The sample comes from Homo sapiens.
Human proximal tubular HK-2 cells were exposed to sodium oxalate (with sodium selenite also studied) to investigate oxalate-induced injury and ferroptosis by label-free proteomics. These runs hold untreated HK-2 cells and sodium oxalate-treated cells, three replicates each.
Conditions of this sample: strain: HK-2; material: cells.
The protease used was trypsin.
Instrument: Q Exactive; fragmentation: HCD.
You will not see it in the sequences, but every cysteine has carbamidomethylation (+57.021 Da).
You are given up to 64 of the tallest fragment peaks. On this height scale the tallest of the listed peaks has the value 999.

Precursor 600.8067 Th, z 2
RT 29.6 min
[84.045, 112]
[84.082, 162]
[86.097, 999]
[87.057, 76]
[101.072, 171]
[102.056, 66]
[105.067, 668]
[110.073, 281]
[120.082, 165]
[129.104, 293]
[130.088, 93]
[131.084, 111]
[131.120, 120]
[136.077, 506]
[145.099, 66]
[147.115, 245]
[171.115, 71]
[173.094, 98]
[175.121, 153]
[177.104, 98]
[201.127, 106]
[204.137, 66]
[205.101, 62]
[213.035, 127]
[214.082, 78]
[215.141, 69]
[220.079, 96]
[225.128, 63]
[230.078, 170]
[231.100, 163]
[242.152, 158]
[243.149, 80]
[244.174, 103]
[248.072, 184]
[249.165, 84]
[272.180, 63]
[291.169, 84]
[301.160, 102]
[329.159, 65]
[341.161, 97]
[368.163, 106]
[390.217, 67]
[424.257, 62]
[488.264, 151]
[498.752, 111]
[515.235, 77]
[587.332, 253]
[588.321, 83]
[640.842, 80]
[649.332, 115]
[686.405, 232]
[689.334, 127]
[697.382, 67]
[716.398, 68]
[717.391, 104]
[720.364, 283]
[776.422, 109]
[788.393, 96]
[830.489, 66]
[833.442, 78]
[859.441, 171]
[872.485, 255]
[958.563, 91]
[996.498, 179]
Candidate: GFYIASGDVSGK, probability 99%
Molecular formula: C54H81N13O18
Calculated mass: 1199.5823 Da
Precursor mass error: +13.8 ppm
Backbone bonds with an ion: 7 of 11
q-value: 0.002
Protein: WD repeat-containing protein 1 (WDR1, O75083)
Measured neutral mass: 1199.599 Da
Cleavage: one end was not made by the enzyme
Assignments:
[84.045, 112] ?
[84.082, 162] K-NH3 immonium
[86.097, 999] L/I immonium
[87.057, 76] ?
[101.072, 171] ?
[102.056, 66] ?
[105.067, 668] ?
[110.073, 281] ?
[120.082, 165] F immonium
[129.104, 293] y1-H2O
[130.088, 93] y1-NH3
[131.084, 111] ?
[131.120, 120] ?
[136.077, 506] Y immonium
[145.099, 66] ?
[147.115, 245] y1
[171.115, 71] ?
[173.094, 98] ?
[175.121, 153] ?
[177.104, 98] a2
[201.127, 106] ?
[204.137, 66] y2
[205.101, 62] b2
[213.035, 127] ?
[214.082, 78] ?
[215.141, 69] ?
[220.079, 96] ?
[225.128, 63] ?
[230.078, 170] ?
[231.100, 163] ?
[242.152, 158] ?
[243.149, 80] ?
[244.174, 103] ?
[248.072, 184] ?
[249.165, 84] ?
[272.180, 63] ?
[291.169, 84] y3
[301.160, 102] ?
[329.159, 65] ?
[341.161, 97] ?
[368.163, 106] b3
[390.217, 67] ?
[424.257, 62] ?
[488.264, 151] ?
[498.752, 111] y10(2+)
[515.235, 77] ?
[587.332, 253] ?
[588.321, 83] ?
[640.842, 80] ?
[649.332, 115] y7
[686.405, 232] ?
[689.334, 127] ?
[697.382, 67] ?
[716.398, 68] ?
[717.391, 104] ?
[720.364, 283] y8
[776.422, 109] ?
[788.393, 96] ?
[830.489, 66] ?
[833.442, 78] y9
[859.441, 171] ?
[872.485, 255] ?
[958.563, 91] ?
[996.498, 179] y10